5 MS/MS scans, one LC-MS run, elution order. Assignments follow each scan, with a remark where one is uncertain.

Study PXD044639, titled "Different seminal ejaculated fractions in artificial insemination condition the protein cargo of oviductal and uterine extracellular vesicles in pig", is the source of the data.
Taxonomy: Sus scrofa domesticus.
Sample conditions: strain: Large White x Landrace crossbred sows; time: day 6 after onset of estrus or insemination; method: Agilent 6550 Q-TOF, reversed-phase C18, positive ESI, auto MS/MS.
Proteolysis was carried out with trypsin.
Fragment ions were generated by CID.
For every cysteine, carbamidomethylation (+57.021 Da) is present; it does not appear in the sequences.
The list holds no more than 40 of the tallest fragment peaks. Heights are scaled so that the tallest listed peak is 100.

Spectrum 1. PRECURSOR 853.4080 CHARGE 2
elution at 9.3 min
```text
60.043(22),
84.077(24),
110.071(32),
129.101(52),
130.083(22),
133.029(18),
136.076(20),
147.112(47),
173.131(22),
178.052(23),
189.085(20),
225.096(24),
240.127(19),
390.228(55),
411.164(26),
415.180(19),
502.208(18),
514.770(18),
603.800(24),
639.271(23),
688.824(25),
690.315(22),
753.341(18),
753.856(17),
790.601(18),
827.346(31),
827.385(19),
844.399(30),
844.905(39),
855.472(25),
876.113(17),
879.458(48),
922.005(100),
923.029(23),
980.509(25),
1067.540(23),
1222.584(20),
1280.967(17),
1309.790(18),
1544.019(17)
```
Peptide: SLEGDHSTPASAYGSVK 0.99
Error: +3.5 ppm | Bond coverage: 8 of 16 | Specificity: one end was not made by the enzyme
Ion assignments: 147.112 (y1), 390.228 (y4), 879.458 (y9), 980.509 (y10), 1067.540 (y11), 688.824 (y14++), 753.341 (y15++), 502.208 (b5), 639.271 (b6), 827.346 (b8), 129.101 (y1-H2O), 173.131 (a2), 844.399 (prec-H2O++), 844.905 (prec-NH3++), 189.085 (internal ST), 225.096 (internal HS), 415.180 (internal LEGD), 60.043 (S immonium), 110.071 (H immonium), 136.076 (Y immonium)

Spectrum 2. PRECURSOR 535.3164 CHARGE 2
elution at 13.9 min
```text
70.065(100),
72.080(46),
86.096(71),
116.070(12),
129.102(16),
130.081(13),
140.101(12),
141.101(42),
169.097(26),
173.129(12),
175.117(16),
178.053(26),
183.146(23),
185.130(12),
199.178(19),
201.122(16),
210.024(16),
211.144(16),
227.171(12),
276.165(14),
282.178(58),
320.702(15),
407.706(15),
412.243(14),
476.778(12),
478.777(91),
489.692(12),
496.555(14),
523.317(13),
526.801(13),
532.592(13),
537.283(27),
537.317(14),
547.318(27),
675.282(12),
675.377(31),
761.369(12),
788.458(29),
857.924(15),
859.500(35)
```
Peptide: LPALQSAITR 0.99
Error: -10.2 ppm | Bond coverage: 7 of 9 | Specificity: one end was not made by the enzyme
Ion assignments: 175.117 (y1), 276.165 (y2), 547.318 (y5), 675.377 (y6), 788.458 (y7), 859.500 (y8), 478.777 (y9++), 211.144 (b2), 282.178 (b3), 523.317 (b5), 183.146 (a2), 526.801 (prec-NH3++), 141.101 (internal PA-CO), 169.097 (internal PA), 70.065 (P immonium), 86.096 (L/I immonium)

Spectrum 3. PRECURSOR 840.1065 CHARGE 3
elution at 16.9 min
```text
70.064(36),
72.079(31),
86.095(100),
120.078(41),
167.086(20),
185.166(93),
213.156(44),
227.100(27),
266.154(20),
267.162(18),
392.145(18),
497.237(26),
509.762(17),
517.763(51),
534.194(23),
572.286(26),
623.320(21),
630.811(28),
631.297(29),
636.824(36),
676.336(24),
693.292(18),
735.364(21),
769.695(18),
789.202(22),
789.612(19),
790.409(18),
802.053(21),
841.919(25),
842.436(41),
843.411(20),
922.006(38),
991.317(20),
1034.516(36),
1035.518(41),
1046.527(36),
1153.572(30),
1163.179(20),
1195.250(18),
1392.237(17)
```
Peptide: VIPSQEHLSGPLPEPFTN[Deamidated]GEIQK 0.40; or VIPSQEHLSGPLPEPFTNGEIQ[Deamidated]K 0.10
The fragments leave the site open.
Ion assignments for the leading candidate: 1034.516 (y9), 517.763 (y9++), 630.811 (y11++), 1153.572 (y21++), 185.166 (a2), 70.064 (P immonium), 72.079 (V immonium), 86.095 (L/I immonium), 1035.518 (y9 isotope)

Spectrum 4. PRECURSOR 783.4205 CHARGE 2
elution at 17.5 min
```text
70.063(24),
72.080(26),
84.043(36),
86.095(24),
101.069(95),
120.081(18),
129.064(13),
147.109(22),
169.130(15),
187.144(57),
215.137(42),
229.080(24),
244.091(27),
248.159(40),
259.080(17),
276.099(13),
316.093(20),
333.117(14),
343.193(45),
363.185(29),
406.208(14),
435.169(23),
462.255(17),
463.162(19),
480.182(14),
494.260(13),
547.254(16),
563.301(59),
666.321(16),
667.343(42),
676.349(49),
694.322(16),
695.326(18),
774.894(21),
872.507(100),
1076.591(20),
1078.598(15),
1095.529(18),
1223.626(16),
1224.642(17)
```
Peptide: TLQM[Oxidation]GFPVITVDTK 0.99
Error: +6.0 ppm | Bond coverage: 9 of 13 | Specificity: one end was not made by the enzyme
Ion assignments: 248.159 (y2), 363.185 (y3), 462.255 (y4), 563.301 (y5), 872.507 (y8), 1076.591 (y10), 1223.626 (y11), 676.349 (y12++), 215.137 (b2), 343.193 (b3), 547.254 (b5), 694.322 (b6), 667.343 (y12-H2O++), 187.144 (a2), 666.321 (a6), 774.894 (prec-NH3++), 276.099 (internal QM[Oxidation]), 70.063 (P immonium), 72.080 (V immonium), 84.043 (Q-NH3 immonium), 86.095 (L/I immonium), 101.069 (Q immonium), 120.081 (F immonium)

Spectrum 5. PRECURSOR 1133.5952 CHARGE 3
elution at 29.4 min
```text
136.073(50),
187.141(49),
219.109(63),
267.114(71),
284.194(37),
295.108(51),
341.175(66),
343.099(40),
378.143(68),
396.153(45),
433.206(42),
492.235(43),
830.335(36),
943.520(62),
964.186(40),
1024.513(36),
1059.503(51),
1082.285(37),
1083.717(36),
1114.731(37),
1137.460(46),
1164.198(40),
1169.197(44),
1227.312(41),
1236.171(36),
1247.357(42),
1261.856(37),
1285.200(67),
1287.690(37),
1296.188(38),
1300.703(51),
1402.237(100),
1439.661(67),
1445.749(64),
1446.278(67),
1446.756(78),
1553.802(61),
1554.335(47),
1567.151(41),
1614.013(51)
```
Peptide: YMTISGFQIEETIDRETSGN[Deamidated]LEQLLLAVVK 0.30; or YMTISGFQIEETIDRETSGNLEQ[Deamidated]LLLAVVK 0.20
The fragments leave the site open.
Ion assignments for the leading candidate: 943.520 (y17++), 1236.171 (y22++), 1402.237 (y25++), 1445.749 (y26++), 295.108 (b2), 396.153 (b3), 378.143 (b3-H2O), 267.114 (a2), 284.194 (internal LAV), 136.073 (Y immonium)